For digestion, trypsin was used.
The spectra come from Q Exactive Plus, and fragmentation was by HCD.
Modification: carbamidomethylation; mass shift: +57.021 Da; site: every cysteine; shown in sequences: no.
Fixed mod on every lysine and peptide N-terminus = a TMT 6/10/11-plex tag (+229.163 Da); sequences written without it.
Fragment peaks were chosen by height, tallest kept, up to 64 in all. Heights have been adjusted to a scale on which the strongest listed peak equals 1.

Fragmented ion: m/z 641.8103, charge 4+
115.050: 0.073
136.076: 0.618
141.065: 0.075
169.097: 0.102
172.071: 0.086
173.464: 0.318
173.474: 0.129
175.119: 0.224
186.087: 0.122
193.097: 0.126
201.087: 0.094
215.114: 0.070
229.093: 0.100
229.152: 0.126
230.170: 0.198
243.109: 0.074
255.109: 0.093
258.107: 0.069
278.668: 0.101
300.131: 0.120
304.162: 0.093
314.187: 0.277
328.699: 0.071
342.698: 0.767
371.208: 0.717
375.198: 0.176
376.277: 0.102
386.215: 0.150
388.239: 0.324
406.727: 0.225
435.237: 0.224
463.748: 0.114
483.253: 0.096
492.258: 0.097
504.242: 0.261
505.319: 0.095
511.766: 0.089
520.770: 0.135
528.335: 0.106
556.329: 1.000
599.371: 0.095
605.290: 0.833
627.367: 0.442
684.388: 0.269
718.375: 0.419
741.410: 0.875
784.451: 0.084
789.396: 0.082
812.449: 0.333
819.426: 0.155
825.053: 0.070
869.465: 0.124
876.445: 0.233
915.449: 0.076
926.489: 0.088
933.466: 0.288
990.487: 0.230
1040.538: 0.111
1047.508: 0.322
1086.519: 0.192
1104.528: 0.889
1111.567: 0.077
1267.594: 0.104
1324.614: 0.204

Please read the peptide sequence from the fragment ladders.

In neutral form, the 4+ precursor at m/z 641.8103 has a mass of 2563.212 Da.

y ladder, starting at 19.018 for water plus a proton, read from the C-terminus:
y1 175.119: +156.101 = R
y2 304.162: +129.043 = E
y3 375.198: +71.036 = A
y4 504.242: +129.044 = E
y5 605.290: +101.048 = T
y6 718.375: +113.085 = L/I
y7 819.426: +101.051 = T
y8 876.445: +57.019 = G
y9 933.466: +57.021 = G
y10 990.487: +57.021 = G
y11 1047.508: +57.021 = G
y12 1104.528: +57.020 = G
y13 1267.594: +163.066 = Y
y14 1324.614: +57.020 = G
Step from the final y ion to the whole peptide (MH+): 1239.61 = a gap, left open

Starting from a proton (1.007), the b series reads from the N-terminus:
b2 388.239: +387.232 = maybe A + S, or G + T, after taking off the terminal +229.16; order not shown
b4 556.329: +168.090 = maybe A + P; order not shown
b5 627.367: +71.038 = A
b6 684.388: +57.021 = G
b7 741.410: +57.022 = G
b8 812.449: +71.039 = A
b9 869.465: +57.016 = G
b10 926.489: +57.024 = G
b ion 1040.538: +114.049 = maybe N, or G + G
b ion 1111.567: +71.029 = A

The complement of y 1324.614 lies 129.05 from b 1111.567: E

Together the steps give {387.232}{168.090}AGGAGG{114.049}AEGYGGGGGTLTEAER, with each open stretch written as its mass. Read L as L or I.

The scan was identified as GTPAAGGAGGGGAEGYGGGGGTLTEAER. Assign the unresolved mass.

Gap 387.232 -> (tmt)-GT (387.232)
Gap 168.090 -> PA (168.090)
Gap 114.049 -> GG (114.043)
The peptide's calculated mass is 2563.210 Da.

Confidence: very strong
Peak annotations:
mz,ion
115.050,int(GG)
136.076,immonium Y
169.097,int(PA)
172.071,int(GGG)
175.119,y1
186.087,int(AGG)
201.087,int(AE)
229.093,int(GGGG)
230.170,cleaved tag
243.109,int(GGAG)
258.107,int(GAE)
304.162,y2
375.198,y3
388.239,b2
504.242,y4
528.335,a4
556.329,b4
599.371,a5
605.290,y5
627.367,b5
684.388,b6
718.375,y6
741.410,b7
784.451,a8
812.449,b8
819.426,y7
869.465,b9
876.445,y8
915.449,y9-H2O
926.489,b10
933.466,y9
990.487,y10
1040.538,b12
1047.508,y11
1086.519,y12-H2O
1104.528,y12
1111.567,b13
1267.594,y13
1324.614,y14